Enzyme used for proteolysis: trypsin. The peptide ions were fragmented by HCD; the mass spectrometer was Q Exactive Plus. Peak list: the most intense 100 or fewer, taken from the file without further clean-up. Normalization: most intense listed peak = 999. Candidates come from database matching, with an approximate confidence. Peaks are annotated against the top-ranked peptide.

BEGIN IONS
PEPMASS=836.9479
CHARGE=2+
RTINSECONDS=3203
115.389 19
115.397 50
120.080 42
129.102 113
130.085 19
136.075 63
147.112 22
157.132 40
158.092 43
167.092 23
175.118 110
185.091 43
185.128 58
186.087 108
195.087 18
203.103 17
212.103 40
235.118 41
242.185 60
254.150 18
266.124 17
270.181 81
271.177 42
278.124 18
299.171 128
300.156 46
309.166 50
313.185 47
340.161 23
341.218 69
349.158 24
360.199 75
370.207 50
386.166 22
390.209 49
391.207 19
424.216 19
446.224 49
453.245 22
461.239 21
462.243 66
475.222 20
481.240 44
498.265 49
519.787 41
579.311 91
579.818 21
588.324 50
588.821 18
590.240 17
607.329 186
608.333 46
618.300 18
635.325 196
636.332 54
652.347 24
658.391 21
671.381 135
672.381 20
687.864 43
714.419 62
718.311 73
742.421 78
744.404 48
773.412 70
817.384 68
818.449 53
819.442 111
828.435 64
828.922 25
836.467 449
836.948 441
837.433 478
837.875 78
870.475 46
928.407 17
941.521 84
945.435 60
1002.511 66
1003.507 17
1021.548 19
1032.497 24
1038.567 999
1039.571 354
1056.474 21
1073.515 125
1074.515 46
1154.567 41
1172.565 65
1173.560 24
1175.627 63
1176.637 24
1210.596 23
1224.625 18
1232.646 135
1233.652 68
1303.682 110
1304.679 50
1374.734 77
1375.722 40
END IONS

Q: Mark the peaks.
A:
  175.118 y1
  390.209 y3
  671.381 y6
  742.421 y7
  870.475 y8
  941.521 y9
  1038.567 y10
  519.787 y10(2+)
  1175.627 y11
  1232.646 y12
  1303.682 y13
  652.347 y13(2+)
  687.864 y14(2+)
  744.404 y15(2+)
  186.087 b2
  299.171 b3
  370.207 b4
  498.265 b6
  635.325 b7
  1002.511 b11
  1021.548 y10-NH3
  579.311 y11-H2O(2+)
  424.216 b5-NH3
  481.240 b6-NH3
  618.300 b7-NH3
  158.092 a2
  271.177 a3
  607.329 a7
  828.435 precursor-NH3(2+)
  836.948 precursor(2+)
  157.132 internal AL-CO
  167.092 internal GH-CO
  185.128 internal AL
  195.087 internal GH
  235.118 internal HP
  266.124 internal AGH
  313.185 internal LAAG
  579.818 y11-H2O(2+) isotope
  608.333 a7 isotope
  636.332 b7 isotope
  672.381 y6 isotope
  1003.507 b11 isotope
  1039.571 y10 isotope
  1176.637 y11 isotope
  1233.652 y12 isotope
  1304.679 y13 isotope

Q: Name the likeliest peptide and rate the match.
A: {"NALAAGHPAQAPAINTR": "99%"}

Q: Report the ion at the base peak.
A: m/z 1038.567 corresponds to y10, i.e. the last 10 residues (PAQAPAINTR), charge 1+.

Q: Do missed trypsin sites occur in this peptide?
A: No.